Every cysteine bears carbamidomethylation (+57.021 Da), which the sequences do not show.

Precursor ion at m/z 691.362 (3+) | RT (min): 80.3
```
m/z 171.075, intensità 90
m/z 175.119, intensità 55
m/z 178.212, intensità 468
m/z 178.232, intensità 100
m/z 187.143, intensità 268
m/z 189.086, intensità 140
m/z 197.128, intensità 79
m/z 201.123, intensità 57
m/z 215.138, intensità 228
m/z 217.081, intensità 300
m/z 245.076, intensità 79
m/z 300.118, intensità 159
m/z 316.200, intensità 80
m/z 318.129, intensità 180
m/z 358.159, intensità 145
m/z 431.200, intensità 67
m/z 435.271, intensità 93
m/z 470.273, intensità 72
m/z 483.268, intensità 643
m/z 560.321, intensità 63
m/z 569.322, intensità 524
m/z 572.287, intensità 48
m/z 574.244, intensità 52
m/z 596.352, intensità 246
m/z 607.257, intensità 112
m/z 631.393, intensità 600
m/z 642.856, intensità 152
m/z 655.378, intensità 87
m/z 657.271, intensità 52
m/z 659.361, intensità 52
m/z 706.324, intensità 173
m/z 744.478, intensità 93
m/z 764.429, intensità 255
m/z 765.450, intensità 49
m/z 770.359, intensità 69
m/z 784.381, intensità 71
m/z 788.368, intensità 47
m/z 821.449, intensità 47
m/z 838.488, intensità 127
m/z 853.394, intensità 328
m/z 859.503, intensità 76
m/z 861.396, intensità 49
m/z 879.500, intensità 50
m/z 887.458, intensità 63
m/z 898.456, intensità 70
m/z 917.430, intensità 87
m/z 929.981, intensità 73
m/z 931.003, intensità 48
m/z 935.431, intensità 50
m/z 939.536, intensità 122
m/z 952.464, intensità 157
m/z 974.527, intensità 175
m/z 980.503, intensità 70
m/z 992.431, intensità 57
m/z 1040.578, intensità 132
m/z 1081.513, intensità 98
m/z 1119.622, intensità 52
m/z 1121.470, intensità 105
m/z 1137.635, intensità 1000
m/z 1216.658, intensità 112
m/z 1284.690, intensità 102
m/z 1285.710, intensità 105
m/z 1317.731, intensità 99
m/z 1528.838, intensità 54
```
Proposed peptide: TDTLEDLFPTTK[+114.0429]IPNPR (firm, 99%)
Mods: a diglycine remnant of ubiquitin on K12 | Molecular formula: C91H146N24O31 | Cleavages seen: 10 of 16 | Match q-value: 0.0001 | Precursor neutral mass: 2071.064 Da | Order not fixed by the main ion series: T1-D2, L4-L7, P14-P16
Interpreted peaks: 175.119 y1+, 483.268 y4+, 596.352 y5+, 838.488 y6+, 939.536 y7+, 470.273 y7++, 1040.578 y8+, 1137.635 y9+, 569.322 y9++, 642.856 y10++, 217.081 b2+, 318.129 b3+, 788.368 b7+, 935.431 b8+, 1119.622 y9-H2O+, 560.321 y9-H2O++, 300.118 b3-H2O+, 657.271 b6-H2O+, 770.359 b7-H2O+, 917.430 b8-H2O+, 189.086 a2+, 187.143 internal TL-CO, 197.128 internal TL-H2O, 215.138 internal TL, 245.076 internal ED, 358.159 internal LED, 655.378 internal PTTK[+114.0429]I

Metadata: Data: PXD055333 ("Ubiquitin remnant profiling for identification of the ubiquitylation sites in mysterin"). The material is from Homo sapiens. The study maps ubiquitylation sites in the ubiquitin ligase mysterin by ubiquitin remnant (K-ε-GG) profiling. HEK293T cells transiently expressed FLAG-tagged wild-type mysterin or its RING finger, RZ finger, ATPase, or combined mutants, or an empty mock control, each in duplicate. Sample details: strain: HEK293T; material: cells; genotype: mysterin wild type overexpression; extract: K-ε-GG ubiquitin remnant peptide enrichment. Enzymatic digestion was performed using trypsin. Setup: Orbitrap Fusion Lumos, HCD.